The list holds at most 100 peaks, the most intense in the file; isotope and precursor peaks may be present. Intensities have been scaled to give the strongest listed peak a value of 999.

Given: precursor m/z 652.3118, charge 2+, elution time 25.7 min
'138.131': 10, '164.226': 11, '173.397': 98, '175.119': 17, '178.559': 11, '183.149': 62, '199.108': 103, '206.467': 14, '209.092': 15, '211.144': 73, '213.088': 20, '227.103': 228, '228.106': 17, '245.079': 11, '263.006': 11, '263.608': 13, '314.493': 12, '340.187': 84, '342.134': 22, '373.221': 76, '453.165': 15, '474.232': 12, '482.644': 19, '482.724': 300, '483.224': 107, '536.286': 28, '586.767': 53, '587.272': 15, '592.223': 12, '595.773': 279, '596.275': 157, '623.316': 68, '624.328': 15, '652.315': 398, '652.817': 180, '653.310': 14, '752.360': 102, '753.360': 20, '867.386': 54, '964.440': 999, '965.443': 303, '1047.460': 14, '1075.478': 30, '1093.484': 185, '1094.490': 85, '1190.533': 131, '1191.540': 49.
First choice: IPEPDESYPTR
Est. probability: 0.99
Mods: none
Precursor error: -0.1 ppm
Intensity explained: 94%
Measured neutral mass: 1302.609 Da
Stretches of unproven order: P9-T10
Peak annotations: y8 at 964.440, prec^2 at 652.315, y8 M+1 at 965.443, y8^2 at 482.724, y10^2 at 595.773, internal PE at 227.103, y9 at 1093.484, prec^2 M+1 at 652.817, y10^2 M+1 at 596.275, y10 at 1190.533, y8^2 M+1 at 483.224, internal PT at 199.108, y6 at 752.360, y9 M+1 at 1094.490, b3 at 340.187, y3 at 373.221, b2 at 211.144, y5 at 623.316, a2 at 183.149, y7 at 867.386, y10-H2O^2 at 586.767, y10 M+1 at 1191.540, y9-H2O at 1075.478, y4 at 536.286, internal EPD at 342.134, internal PD at 213.088, y6 M+1 at 753.360, y1 at 175.119, internal PE M+1 at 228.106, internal PE-H2O at 209.092, y10-H2O^2 M+1 at 587.272, internal PDESY at 592.223, internal DE at 245.079

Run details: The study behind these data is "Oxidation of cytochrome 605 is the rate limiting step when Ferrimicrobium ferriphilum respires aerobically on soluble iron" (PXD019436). The specimen is from Ferrimicrobium acidiphilum DSM 19497. Recorded for this sample: run type: fraction series; strain: DSM 19497; material: cells; fraction: basic reverse phase fraction 03. Cleavage enzyme: trypsin. Note that the data were acquired on Orbitrap Fusion with HCD fragmentation.